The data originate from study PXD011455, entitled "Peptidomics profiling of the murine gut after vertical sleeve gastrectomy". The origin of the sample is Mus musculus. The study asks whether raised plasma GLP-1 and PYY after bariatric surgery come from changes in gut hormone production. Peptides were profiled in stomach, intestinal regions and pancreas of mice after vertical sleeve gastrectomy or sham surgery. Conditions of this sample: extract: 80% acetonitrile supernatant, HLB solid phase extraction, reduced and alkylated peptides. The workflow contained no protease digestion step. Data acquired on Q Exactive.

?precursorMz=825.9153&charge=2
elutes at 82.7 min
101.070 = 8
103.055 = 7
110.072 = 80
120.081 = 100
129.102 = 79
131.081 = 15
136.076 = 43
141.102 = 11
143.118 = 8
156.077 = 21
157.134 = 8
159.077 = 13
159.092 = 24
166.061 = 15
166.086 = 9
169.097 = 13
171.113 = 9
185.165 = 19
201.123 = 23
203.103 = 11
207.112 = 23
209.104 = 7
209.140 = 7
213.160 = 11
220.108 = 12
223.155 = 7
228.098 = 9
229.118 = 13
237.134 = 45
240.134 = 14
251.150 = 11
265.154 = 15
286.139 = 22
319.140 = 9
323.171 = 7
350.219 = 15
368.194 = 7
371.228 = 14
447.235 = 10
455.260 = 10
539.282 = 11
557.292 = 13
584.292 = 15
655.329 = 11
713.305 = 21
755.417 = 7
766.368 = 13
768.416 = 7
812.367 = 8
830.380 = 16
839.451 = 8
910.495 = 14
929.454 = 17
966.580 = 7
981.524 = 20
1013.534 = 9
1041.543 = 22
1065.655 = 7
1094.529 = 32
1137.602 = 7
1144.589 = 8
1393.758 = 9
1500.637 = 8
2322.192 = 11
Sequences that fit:
1. DIGIGTPPQC(cam)FTVVF (0.90)
Mods: carbamidomethylation on C10 | Chemical formula: C76H115N17O22S | Calculated mass: 1649.8123 Da | Mass error: +2.3 ppm | Source protein: Cathepsin D (Ctsd, P18242) | Residues: 82-96
Peak labels: 101.07 imm. Q, 120.08 imm. F, 166.09 y(1), 201.12 a(2), 229.12 b(2), 265.15 y(2), 286.14 b(3), 323.17 internal-PPQ, 539.28 b(6)-18, 557.29 b(6), 1094.53 y(9)